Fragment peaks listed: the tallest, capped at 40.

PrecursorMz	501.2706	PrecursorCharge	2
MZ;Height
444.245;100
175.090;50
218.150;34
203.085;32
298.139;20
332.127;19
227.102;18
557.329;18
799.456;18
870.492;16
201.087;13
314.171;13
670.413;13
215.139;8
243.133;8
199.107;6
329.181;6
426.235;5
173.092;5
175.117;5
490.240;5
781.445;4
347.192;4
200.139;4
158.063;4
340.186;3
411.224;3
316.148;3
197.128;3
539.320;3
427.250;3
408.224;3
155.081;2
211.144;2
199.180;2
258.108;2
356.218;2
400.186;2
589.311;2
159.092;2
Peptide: MAELLPEAK (very strong, 99%)
Modifications: none
Monoisotopic mass: 1000.5263 Da
Backbone bonds with an ion: 7 of 8
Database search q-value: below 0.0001
Protein: Aldolase (SPO1886, Q5LS82)
Protein's organism: Ruegeria pomeroyi
Observed mass: 1000.527 Da
Fragment matches: 173.092 internal AE-CO; 175.090 a2; 199.107 internal PE-CO; 200.139 y2-H2O; 201.087 internal AE; 203.085 b2; 211.144 internal LP; 215.139 internal EL-CO; 218.150 y2; 227.102 internal PE; 243.133 internal EL; 298.139 internal PEA; 314.171 internal AEL; 329.181 y3-H2O; 332.127 b3; 340.186 internal LPE; 347.192 y3; 356.218 internal ELL; 411.224 internal LPEA; 426.235 y4-H2O; 444.245 y4; 539.320 y5-H2O; 557.329 y5; 670.413 y6; 781.445 y7-H2O; 799.456 y7; 870.492 y8

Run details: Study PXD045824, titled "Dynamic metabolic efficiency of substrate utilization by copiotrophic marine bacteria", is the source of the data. The study covers Alteromonas macleodii and Ruegeria pomeroyi DSS-3. Sample conditions: strain: DSS-3; material: cells; medium: glucose + acetate. Digested with trypsin. Data acquired on Orbitrap Fusion.